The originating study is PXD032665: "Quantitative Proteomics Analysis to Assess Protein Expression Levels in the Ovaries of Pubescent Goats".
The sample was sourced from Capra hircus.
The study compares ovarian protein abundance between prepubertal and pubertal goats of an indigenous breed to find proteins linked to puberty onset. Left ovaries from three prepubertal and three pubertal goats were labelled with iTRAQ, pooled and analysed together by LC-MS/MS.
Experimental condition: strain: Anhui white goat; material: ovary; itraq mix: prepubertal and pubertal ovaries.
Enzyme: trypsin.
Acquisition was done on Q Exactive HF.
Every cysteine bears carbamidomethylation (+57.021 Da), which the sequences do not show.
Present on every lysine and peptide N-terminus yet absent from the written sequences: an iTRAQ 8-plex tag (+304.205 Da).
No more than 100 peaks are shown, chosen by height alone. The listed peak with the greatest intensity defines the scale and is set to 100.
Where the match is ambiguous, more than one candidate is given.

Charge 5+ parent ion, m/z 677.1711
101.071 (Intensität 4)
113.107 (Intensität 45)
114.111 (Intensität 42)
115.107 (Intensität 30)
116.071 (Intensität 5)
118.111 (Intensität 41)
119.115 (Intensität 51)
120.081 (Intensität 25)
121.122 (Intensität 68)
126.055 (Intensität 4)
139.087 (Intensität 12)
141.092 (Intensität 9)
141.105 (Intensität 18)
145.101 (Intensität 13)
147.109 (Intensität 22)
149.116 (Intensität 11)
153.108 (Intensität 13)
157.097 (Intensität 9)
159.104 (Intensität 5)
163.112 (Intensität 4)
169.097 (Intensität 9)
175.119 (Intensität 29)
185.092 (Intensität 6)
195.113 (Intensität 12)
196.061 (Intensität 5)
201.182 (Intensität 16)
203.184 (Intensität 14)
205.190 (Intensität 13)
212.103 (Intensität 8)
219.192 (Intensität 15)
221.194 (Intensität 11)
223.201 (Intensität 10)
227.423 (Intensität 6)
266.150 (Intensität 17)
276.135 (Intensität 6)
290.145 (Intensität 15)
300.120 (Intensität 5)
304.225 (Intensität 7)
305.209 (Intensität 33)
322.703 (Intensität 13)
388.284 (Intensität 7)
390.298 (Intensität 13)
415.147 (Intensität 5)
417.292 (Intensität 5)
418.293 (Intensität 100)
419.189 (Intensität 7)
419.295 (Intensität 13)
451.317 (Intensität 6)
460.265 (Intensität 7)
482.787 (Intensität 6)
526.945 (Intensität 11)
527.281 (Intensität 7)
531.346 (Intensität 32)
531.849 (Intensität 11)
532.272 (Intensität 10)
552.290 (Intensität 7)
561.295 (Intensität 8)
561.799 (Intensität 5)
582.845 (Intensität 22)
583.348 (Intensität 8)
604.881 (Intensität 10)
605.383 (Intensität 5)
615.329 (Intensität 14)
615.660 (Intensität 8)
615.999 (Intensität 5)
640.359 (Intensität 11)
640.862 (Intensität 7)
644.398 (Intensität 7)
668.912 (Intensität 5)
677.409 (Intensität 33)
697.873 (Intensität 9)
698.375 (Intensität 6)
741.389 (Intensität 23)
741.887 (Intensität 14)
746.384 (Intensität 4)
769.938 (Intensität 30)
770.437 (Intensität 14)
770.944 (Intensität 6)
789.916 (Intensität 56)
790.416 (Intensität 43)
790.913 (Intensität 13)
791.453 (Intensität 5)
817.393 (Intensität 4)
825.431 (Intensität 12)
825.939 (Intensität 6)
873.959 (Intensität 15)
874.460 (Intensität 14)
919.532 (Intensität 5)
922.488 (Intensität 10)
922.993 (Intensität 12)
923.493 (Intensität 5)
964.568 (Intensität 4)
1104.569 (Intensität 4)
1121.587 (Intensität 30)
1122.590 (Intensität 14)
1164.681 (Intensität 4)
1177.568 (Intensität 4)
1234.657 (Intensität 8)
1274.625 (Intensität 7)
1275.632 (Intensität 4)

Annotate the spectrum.
101.07 Q immonium, 113.11 reporter ion, 114.11 reporter ion, 115.11 reporter ion, 118.11 reporter ion, 119.12 reporter ion, 121.12 reporter ion, 157.10 internal-PS-28, 169.10 internal-PA, 175.12 y1, 185.09 internal-PS, 195.11 internal-PP, 212.10 internal-PN, 266.15 internal-PPA, 276.14 internal-FQ, 290.15 y2, 300.12 internal-SDP, 390.30 a1, 415.15 internal-PSDD, 418.29 b1, 419.19 y3, 419.30 b1 M+1, 482.79 y5^2, 526.95 y11^3, 527.28 y11^3 M+1, 531.35 b4^2, 531.85 b4^2 M+1, 532.27 y4, 582.85 y7^2, 583.35 y7^2 M+1, 604.88 b5^2, 605.38 b5^2 M+1, 615.33 y14^3, 615.66 y14^3 M+1, 616.00 y14^3 M+2, 640.36 y8^2, 640.86 y8^2 M+1, 644.40 internal-PNK, 668.91 b6^2, 697.87 y9^2, 698.38 y9^2 M+1, 741.39 y10^2, 741.89 y10^2 M+1, 769.94 b8^2, 770.44 b8^2 M+1, 770.94 b8^2 M+2, 789.92 y11^2, 790.42 y11^2 M+1, 790.91 y11^2 M+2, 825.43 y12^2, 825.94 y12^2 M+1, 873.96 y13^2, 874.46 y13^2 M+1, 919.53 internal-PNKFQ, 922.49 y14^2, 922.99 y14^2 M+1, 923.49 y14^2 M+2, 964.57 y5, 1164.68 y7

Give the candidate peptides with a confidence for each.
  IPNKFQSDPPAPSDDSIKIEDR | very high

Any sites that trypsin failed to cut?
Missed cleavage count: 2; located after K4 and K18.